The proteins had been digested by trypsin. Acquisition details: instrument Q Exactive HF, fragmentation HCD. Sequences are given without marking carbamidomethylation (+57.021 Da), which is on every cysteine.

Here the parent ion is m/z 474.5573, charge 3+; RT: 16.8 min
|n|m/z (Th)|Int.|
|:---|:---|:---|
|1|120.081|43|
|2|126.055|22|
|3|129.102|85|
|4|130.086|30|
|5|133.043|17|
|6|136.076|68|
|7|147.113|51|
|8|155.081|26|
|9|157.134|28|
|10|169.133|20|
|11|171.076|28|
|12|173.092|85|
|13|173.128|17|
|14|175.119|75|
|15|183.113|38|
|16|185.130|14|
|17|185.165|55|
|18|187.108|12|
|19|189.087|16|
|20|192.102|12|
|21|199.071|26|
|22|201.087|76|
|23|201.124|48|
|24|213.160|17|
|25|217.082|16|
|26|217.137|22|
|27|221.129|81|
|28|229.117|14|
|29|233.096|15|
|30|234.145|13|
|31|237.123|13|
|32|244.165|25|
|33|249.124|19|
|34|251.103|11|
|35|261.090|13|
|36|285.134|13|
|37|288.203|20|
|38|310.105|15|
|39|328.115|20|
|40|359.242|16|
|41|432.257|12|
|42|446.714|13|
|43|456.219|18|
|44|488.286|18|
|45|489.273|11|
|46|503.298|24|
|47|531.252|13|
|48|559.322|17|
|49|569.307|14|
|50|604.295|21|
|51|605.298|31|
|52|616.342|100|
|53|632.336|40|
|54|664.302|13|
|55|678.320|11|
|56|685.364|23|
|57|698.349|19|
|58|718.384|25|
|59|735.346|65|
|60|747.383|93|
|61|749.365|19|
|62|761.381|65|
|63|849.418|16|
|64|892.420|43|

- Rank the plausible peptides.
  ESEALMEEAKER (99%)

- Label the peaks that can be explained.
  {"y1": 175.12, "a2": 189.09, "b2-H2O": 199.07, "b2": 217.08, "b3-H2O": 328.12, "y3": 432.26, "y7(2+)": 446.71, "y4": 503.30, "y5": 632.34, "y6": 761.38, "y7": 892.42}

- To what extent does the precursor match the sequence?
  Calculated m/z 474.5574 implies an error of -0.2 ppm.

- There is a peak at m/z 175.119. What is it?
  Ion y1 is the peak at m/z 175.119: the last residue (R), charge 1+.